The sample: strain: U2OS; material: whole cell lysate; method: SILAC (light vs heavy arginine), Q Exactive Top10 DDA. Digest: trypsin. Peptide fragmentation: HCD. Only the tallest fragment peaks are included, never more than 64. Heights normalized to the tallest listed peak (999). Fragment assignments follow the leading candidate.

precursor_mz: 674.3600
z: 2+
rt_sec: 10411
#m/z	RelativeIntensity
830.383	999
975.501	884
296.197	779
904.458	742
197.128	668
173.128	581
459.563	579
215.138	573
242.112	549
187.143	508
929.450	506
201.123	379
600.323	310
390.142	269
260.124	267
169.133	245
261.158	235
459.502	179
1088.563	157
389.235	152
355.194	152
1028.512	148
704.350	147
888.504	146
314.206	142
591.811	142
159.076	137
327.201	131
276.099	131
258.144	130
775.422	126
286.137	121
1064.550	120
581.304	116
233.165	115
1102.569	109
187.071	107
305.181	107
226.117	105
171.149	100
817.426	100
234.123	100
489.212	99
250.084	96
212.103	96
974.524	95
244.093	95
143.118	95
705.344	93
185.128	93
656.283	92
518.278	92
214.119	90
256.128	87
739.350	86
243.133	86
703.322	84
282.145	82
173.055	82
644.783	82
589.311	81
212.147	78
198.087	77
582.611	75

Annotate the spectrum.
y3 +LQ[Deamidated]K	389.24
y4 +E	518.28
y5 +A	589.31
y6 +D	704.35
y7 +I	817.43
y8 +S	904.46
y9 +A	975.50
y10 +L	1088.56
b2 +SA	159.08
b3 +T	260.12
y2-H2O	258.14
b3-H2O	242.11
b4-H2O	355.19

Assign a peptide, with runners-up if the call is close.
1. SATLASIDAELQ[Deamidated]K: 90%

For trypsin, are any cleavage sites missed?
None present.